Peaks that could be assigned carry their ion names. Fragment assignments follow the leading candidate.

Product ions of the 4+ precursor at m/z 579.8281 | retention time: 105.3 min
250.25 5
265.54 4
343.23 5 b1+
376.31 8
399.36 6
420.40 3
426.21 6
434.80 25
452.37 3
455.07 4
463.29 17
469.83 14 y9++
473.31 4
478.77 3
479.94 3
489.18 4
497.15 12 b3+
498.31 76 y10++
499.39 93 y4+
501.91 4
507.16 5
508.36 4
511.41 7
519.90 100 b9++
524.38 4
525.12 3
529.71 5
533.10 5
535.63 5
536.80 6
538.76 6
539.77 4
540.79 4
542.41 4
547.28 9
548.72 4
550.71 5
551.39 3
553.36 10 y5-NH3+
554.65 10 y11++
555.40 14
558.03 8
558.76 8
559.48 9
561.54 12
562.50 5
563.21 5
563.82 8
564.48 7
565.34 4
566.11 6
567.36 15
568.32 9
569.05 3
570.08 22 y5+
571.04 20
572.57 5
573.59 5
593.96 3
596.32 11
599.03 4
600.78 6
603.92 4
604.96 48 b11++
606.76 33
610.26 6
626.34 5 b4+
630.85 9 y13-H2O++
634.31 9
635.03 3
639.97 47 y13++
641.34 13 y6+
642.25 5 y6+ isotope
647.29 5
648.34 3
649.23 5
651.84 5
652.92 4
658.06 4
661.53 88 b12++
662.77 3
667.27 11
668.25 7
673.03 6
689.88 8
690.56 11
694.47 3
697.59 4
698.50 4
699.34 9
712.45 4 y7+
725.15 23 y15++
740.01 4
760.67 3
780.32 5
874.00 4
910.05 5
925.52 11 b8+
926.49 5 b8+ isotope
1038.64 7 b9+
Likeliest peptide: [TMT6plex]-LPGEGNAGLLGLGPEAAAPGK[Acetyl]R, probability 99%
Mods: a TMT 6/10/11-plex tag on the N-terminus and acetylation on K21; Elemental formula: C99[13C]4H171N28[15N]O31; Theoretical neutral mass: 2315.2800 Da; Precursor mass error: +1.4 ppm; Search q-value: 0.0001; Order taken from the database: P2-G3, G5-A7, L10-G11, P14-E15, P19-R22

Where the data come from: Organism of origin: Homo sapiens. The sample: material: cells; health: high grade serous ovarian cancer; extract: acetyl-lysine peptide enrichment (acetylome); multiplexed conditions: cell line pairs (platinum-sensitive and resistant), carboplatin 8 h, 24 h or vehicle, plus bridge channel. Proteins were digested with trypsin. Note that the data were acquired on Orbitrap Fusion with CID fragmentation. MS2 resolution: low (0.5 m/z tolerance).